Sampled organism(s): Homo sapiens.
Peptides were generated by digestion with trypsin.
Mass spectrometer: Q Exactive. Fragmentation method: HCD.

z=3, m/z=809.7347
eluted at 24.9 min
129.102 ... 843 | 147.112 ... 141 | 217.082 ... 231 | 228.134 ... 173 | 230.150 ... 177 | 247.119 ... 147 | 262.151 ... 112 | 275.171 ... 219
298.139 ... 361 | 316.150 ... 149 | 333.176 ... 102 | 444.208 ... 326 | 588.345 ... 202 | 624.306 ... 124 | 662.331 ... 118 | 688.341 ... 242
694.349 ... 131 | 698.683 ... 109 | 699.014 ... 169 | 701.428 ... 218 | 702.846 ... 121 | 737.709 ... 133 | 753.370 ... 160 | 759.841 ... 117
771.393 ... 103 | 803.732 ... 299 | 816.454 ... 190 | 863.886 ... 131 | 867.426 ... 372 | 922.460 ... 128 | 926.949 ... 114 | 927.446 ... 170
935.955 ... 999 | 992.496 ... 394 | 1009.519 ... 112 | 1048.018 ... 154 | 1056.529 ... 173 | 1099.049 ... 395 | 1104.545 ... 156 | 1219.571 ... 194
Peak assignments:
129.102,y1-H2O
147.112,y1
217.082,b2
228.134,int(VQ)
275.171,y3
298.139,b3-H2O
316.150,b3
444.208,b4
588.345,y6
662.331,b12++
694.349,b6
701.428,y7
702.846,y13++
737.709,y20+++
753.370,y14++
771.393,y21+++
803.732,parent-H2O+++
816.454,y8
863.886,b15++
867.426,y16++
922.460,b8
926.949,y17-H2O++
927.446,y17-NH3++
935.955,y17++
992.496,y18++
1048.018,y19-NH3++
1056.529,y19++
1104.545,y10
1219.571,y11
Best candidate: DTVQIHDITGKDC[+57.0215]QDIANKGAK
Confidence: 99%
Molecular formula: C100H167N31O37S; Precursor error: -1.5 ppm; Explained intensity: 80%; Bond coverage: 15 of 21; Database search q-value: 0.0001; From protein: Fibrinogen gamma chain (FGG, P02679); Organism: Homo sapiens; Measured neutral mass: 2426.182 Da; Order taken from the database: D7-I8, G10-K11, C13-Q14, A17-K19, G20-A21